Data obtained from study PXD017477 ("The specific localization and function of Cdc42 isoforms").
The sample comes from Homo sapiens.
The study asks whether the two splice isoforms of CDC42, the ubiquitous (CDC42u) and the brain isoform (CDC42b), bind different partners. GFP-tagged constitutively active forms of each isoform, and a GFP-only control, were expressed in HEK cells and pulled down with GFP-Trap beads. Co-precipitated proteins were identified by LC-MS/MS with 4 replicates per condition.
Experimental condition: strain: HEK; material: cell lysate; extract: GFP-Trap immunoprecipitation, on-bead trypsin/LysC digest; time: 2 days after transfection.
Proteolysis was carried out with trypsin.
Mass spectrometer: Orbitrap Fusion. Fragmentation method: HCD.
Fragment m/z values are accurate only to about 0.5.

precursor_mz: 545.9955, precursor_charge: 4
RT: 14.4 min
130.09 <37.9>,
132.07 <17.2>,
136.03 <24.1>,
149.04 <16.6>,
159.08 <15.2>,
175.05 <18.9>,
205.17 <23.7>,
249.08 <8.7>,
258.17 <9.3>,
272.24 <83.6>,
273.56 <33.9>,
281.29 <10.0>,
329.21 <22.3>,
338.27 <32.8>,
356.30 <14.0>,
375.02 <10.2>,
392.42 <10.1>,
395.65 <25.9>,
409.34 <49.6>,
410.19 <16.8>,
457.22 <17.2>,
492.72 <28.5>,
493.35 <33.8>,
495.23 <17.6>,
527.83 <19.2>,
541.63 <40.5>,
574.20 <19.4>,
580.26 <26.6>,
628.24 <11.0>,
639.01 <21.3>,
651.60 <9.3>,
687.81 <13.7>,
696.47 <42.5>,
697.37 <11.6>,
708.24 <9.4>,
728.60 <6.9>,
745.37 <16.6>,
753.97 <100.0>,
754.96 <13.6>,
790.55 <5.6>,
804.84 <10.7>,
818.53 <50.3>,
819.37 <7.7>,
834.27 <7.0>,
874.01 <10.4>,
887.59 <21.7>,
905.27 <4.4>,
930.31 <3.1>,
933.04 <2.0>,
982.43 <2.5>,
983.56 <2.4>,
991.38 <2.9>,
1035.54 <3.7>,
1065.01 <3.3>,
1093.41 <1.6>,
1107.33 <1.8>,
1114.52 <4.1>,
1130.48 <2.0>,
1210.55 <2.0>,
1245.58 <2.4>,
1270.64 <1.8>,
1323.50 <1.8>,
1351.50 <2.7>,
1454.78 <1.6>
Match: RRHYNGEAYEDDEHHPR
Confidence: 99%
Formula: C91H129N33O31
Calculated mass: 2179.9532 Da
Mass error: -0.2 ppm
Bond coverage: 11 of 16
Source protein: DnaJ homolog subfamily A member 1 (DNAJA1, P31689)
Protein's organism: Homo sapiens
Observed mass: 2179.953 Da
Marked peaks:
130.09 <37.9> "?",
132.07 <17.2> "?",
136.03 <24.1> "imm. Y",
149.04 <16.6> "?",
159.08 <15.2> "?",
175.05 <18.9> "y1",
205.17 <23.7> "y3 2+",
249.08 <8.7> "?",
258.17 <9.3> "?",
272.24 <83.6> "y2",
273.56 <33.9> "y4 2+",
281.29 <10.0> "?",
329.21 <22.3> "?",
338.27 <32.8> "y5 2+",
356.30 <14.0> "?",
375.02 <10.2> "?",
392.42 <10.1> "?",
395.65 <25.9> "y6 2+",
409.34 <49.6> "y3",
410.19 <16.8> "y3 iso1",
457.22 <17.2> "b7 2+",
492.72 <28.5> "b8 2+",
493.35 <33.8> "?",
495.23 <17.6> "?",
527.83 <19.2> "?",
541.63 <40.5> "p-H2O 4+",
574.20 <19.4> "b9 2+",
580.26 <26.6> "?",
628.24 <11.0> "?",
639.01 <21.3> "b10 2+",
651.60 <9.3> "?",
687.81 <13.7> "?",
696.47 <42.5> "b11 2+",
697.37 <11.6> "?",
708.24 <9.4> "?",
728.60 <6.9> "?",
745.37 <16.6> "?",
753.97 <100.0> "b12 2+",
754.96 <13.6> "?",
790.55 <5.6> "y6",
804.84 <10.7> "?",
818.53 <50.3> "b13 2+",
819.37 <7.7> "?",
834.27 <7.0> "?",
874.01 <10.4> "?",
887.59 <21.7> "?",
905.27 <4.4> "y7",
930.31 <3.1> "?",
933.04 <2.0> "?",
982.43 <2.5> "?",
983.56 <2.4> "?",
991.38 <2.9> "?",
1035.54 <3.7> "?",
1065.01 <3.3> "?",
1093.41 <1.6> "?",
1107.33 <1.8> "?",
1114.52 <4.1> "?",
1130.48 <2.0> "b9-NH3",
1210.55 <2.0> "?",
1245.58 <2.4> "?",
1270.64 <1.8> "?",
1323.50 <1.8> "?",
1351.50 <2.7> "?",
1454.78 <1.6> "y12"